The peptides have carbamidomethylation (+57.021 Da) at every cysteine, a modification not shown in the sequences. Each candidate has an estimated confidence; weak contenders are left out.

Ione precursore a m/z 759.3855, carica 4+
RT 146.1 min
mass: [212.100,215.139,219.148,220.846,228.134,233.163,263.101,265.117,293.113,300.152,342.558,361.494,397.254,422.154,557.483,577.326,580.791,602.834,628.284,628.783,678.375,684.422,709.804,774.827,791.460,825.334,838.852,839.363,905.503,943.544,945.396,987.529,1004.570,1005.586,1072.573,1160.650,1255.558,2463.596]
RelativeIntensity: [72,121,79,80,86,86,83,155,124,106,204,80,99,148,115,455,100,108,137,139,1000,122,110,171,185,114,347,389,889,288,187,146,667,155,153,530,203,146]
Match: M(+15.99)TDTETHIPNVYEEVVGVVNITTLTSR, very likely, 90%
Modifications: oxidation on M1 | Elemental formula: C130H212N34O47S | Calculated monoisotopic mass: 3033.4965 Da | Error: +5.4 ppm | Matched intensity: 64% | Precursor neutral mass: 3033.513 Da
Fragment matches: 215.139 internal-IT, 228.134 internal-NI, 265.117 internal-YE-CO, 293.113 internal-YE, 422.154 internal-YEE, 577.326 y5, 628.284 b11²⁺, 628.783 b11²⁺ isotope, 678.375 y6, 791.460 y7, 838.852 b14²⁺, 905.503 y8, 945.396 b8, 1004.570 y9, 1160.650 y11, 1255.558 b11

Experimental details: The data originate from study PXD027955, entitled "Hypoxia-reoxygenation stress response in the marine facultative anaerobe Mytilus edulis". The sample was obtained from Mytilus edulis. Digestion was done with trypsin. Data acquired on Q Exactive.